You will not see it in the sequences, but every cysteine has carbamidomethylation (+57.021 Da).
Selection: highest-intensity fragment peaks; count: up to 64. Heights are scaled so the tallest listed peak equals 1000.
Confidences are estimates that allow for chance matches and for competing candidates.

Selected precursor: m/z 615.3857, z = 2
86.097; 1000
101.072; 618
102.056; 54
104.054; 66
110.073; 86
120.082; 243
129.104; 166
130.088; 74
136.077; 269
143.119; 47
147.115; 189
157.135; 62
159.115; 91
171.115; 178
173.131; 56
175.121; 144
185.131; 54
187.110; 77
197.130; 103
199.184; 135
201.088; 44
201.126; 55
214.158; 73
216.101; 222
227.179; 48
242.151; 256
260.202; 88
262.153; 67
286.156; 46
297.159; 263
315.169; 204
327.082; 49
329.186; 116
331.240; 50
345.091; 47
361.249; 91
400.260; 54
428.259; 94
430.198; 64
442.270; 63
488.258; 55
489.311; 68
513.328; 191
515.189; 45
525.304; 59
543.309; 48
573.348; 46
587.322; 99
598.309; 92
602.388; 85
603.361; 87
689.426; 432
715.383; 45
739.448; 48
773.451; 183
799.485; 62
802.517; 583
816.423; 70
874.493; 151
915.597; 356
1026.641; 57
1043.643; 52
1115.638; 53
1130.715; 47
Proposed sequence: VSQIISLQTLK (99%)
Modified residues: none
Elemental formula: C55H100N14O17
Calculated mass: 1228.7391 Da
Explained intensity: 67%
Backbone bonds with an ion: 9 of 10
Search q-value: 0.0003
Organism: Homo sapiens
Residues the ladder does not order: V1-S2
What each peak is: 147.115 y_1 | 260.202 y_2 | 361.249 y_3 | 489.311 y_4 | 602.388 y_5 | 689.426 y_6 | 802.517 y_7 | 915.597 y_8 | 1043.643 y_9 | 187.110 b_2 | 315.169 b_3 | 428.259 b_4 | 129.104 y_1-H2O | 130.088 y_1-NH3 | 1026.641 y_9-NH3 | 513.328 y_9-H2O++ | 297.159 b_3-H2O | 159.115 a_2 | 400.260 a_4 | 173.131 internal-IS-CO | 199.184 internal-II-CO | 201.126 internal-IS | 214.158 internal-QI-CO | 216.101 internal-SQ | 227.179 internal-II | 242.151 internal-QI | 329.186 internal-SQI | 442.270 internal-SQII | 86.097 imm(L/I) | 101.072 imm(Q)

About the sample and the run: Source organism: Homo sapiens. Sample details: strain: HK-2; material: cells; treatment: sodium oxalate. The proteins had been digested by trypsin. Spectra were recorded on Q Exactive using HCD fragmentation.